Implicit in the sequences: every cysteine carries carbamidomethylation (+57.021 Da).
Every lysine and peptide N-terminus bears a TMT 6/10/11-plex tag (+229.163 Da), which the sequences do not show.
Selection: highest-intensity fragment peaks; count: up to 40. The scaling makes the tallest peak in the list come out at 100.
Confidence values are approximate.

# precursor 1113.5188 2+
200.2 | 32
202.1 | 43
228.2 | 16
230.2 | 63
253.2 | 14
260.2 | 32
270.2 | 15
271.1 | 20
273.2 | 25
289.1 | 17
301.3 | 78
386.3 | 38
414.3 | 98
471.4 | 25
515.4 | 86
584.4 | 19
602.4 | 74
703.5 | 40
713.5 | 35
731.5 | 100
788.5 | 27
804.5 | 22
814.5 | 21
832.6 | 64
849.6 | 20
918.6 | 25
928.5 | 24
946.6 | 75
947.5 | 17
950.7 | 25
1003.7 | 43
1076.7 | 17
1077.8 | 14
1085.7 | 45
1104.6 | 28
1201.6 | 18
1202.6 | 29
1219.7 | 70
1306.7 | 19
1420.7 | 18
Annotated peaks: y2 +IQ = 260.2, b1 +A = 301.3, b2 +L = 414.3, b3 +T = 515.4, b4 +S = 602.4, b5 +E = 731.5, b6 +T = 832.6, b7 +N = 946.6, b8 +G = 1003.7, b10 +TD = 1219.7, b11 +S = 1306.7, b12 +N = 1420.7, y8-H2O = 788.5, b4-H2O = 584.4, b5-H2O = 713.5, b6-H2O = 814.5, b7-H2O = 928.5, b10-H2O = 1201.6, b10-NH3 = 1202.6, a1 = 273.2, a2 = 386.3, a5 = 703.5, a6 = 804.5, a7 = 918.6, a9 = 1076.7, b7 M+1 = 947.5
Peptide candidates: {"ALTSETNGTDSNGSNSSNIQ": 0.99}
Chemical formula: C84[13C]4H145N26[15N]O40; Calculated mass: 2225.0247 Da; Share of listed intensity explained: 75%; Bond coverage: 12 of 19; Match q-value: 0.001; Source protein: Protein phosphatase 3 catalytic subunit alpha (PPP3CA, Q08209); Position in protein: 502-521; Measured neutral mass: 2225.023 Da

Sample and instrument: Sample origin: Homo sapiens. Protease used: trypsin. The measurements used Orbitrap Fusion as the mass spectrometer and HCD for fragmentation. The fragment scans are low resolution (about ±0.5 m/z).